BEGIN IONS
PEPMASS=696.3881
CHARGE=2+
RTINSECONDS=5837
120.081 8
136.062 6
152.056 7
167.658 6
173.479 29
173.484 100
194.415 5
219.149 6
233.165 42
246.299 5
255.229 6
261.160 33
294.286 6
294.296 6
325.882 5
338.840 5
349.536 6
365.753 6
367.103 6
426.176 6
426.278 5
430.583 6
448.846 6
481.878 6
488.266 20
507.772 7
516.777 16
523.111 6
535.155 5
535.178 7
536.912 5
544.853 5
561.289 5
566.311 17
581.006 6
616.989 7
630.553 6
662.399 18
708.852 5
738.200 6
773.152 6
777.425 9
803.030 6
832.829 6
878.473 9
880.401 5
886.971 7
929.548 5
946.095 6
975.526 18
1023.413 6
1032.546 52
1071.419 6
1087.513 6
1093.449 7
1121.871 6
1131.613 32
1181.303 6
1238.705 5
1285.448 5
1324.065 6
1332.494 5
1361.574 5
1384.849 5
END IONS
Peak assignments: 1032.55 (y10) | 233.17 (a2) | 261.16 (b2) | 1131.61 (y11) | 488.27 (y9++) | 662.40 (y6) | 975.53 (y9) | 566.31 (y11++) | 516.78 (y10++) | 777.43 (y7) | 878.47 (y8) | 120.08 (imm F) | 507.77 (y10-H2O++)
Match: IFVGPTDGAVFIR, firm, 99%
Elemental formula: C66H102N16O17; Bonds covered: 6 of 12; Order not shown by the fragments: I1-F2, G8-R13

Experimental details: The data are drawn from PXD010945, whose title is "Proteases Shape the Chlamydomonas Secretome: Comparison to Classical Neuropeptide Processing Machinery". The sample material stems from Chlamydomonas reinhardtii. The digest was prepared with trypsin. Data were collected with HCD fragmentation on Orbitrap Fusion.